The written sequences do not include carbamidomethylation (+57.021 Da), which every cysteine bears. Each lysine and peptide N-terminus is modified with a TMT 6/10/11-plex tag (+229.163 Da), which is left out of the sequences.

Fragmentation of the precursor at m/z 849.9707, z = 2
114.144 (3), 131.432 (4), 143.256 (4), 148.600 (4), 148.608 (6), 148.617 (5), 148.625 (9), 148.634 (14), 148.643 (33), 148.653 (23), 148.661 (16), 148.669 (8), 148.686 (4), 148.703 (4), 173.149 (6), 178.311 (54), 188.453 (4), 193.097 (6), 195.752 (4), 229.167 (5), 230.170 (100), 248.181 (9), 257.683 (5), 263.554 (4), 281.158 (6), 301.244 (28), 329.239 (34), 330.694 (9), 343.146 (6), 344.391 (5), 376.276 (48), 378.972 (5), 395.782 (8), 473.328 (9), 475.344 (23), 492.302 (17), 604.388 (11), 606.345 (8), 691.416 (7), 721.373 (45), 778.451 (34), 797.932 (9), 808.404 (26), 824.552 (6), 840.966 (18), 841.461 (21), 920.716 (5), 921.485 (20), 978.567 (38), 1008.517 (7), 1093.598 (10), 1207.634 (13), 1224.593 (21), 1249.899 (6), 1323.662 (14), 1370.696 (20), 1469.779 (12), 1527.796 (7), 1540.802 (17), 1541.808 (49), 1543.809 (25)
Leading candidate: VYNDSISSEVK
How sure: 99%
Calculated monoisotopic mass: 1697.9242 Da; Mass error: +1.6 ppm; Explained intensity: 57%; Bonds covered: 10 of 10
Fragment assignments: cleaved tag (230.170), a1 (301.244), b1 (329.239), y1 (376.276), y2 (475.344), b2 (492.302), y3 (604.388), b3 (606.345), y4 (691.416), b4 (721.373), y5 (778.451), b5 (808.404), precursor-18^2 (840.966), precursor-17^2 (841.461), b6 (921.485), y7 (978.567), b7 (1008.517), y8 (1093.598), y9 (1207.634), b9 (1224.593), b10 (1323.662), y10 (1370.696)

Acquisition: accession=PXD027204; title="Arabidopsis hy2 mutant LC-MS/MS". The material is from Arabidopsis thaliana. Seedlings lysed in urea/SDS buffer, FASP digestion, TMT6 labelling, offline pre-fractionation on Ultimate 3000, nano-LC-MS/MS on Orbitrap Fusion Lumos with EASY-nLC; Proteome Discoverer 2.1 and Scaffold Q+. Sample details: strain: Col-4; material: seedlings; genotype: wild type; medium: half-strength Murashige and Skoog, 1% sucrose, agar; fraction: 5. Enzymatic digestion was performed using trypsin. Fragmentation: HCD; instrument: Orbitrap Fusion Lumos.